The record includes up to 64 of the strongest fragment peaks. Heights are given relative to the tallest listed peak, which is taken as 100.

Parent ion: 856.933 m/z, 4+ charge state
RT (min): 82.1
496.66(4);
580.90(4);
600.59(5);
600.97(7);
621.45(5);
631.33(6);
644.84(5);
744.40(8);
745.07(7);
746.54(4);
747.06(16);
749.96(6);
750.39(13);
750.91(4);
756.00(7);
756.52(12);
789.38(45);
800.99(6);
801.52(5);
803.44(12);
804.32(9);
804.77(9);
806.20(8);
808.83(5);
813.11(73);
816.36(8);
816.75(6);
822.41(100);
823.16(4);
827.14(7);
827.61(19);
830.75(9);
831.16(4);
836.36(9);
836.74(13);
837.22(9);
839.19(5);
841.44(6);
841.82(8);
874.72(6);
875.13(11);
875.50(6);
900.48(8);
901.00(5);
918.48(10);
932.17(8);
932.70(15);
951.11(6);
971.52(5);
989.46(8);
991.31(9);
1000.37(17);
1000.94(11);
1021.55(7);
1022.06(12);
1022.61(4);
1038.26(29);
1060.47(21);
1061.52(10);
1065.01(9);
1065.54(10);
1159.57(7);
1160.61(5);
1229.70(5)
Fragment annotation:
631.33	y6
803.44	y8
918.48	y9
989.46	y10
1060.47	y11
1159.57	y12
1065.54	b18 2+
789.38	b20 3+
836.74	b22 3+
875.13	b23 3+
1000.37	b27 3+
1038.26	b28 3+
900.48	b15 2+ or y9-H2O
1061.52	y11 isotope
Peptide matches:
#1 [TMTpro]-RGTGSPQATQQALQALESHVAAN[Deamidated]GDGFLHGT (prob. 80%)

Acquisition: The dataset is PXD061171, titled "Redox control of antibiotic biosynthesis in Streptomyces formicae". Biological source: Streptomyces formicae. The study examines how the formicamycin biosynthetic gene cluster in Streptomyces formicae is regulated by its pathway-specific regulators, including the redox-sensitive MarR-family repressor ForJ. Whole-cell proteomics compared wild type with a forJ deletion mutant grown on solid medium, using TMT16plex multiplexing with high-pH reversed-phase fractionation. Sample details: material: whole-cell biomass; medium: SFM agar; time: 5 days growth. Proteolysis: trypsin. MS/MS on Orbitrap Eclipse, fragmentation by CID. Expect fragment mass errors of up to 0.5 m/z.